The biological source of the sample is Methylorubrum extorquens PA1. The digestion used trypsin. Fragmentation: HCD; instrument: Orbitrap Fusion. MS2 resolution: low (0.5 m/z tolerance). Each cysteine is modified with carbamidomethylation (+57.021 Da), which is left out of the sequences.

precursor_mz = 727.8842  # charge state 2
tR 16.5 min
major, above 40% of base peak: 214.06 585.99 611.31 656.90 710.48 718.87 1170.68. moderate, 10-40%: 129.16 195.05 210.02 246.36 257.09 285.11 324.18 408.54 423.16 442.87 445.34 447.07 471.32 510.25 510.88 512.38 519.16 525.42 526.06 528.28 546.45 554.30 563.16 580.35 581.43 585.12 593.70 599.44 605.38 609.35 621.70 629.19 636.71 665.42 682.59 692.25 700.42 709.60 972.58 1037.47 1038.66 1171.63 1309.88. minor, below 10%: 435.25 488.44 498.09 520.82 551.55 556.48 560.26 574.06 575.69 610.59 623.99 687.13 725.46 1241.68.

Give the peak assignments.
129.16 → y(1)-H2O
214.06 → b(3)
246.36 → y(2)
257.09 → a(4)
285.11 → b(4)
585.99 → y(11)^2+
605.38 → b(13)^2+
621.70 → y(12)^2+
656.90 → y(13)^2+
692.25 → y(14)^2+
718.87 → prec-H2O^2+
972.58 → y(9)
1037.47 → b(11)
1038.66 → b(11) isotope
1170.68 → y(11)
1171.63 → y(11) isotope
1241.68 → y(12)

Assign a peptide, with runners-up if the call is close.
AAAAPTGPERDATVK (prob. 0.99)

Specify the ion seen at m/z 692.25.
For m/z 692.25, the assignment is y(14)^2+: the last 14 residues (AAAPTGPERDATVK), charge 2+.

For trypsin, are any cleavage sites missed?
The missed-cleavage count is 1, with no cut after R10.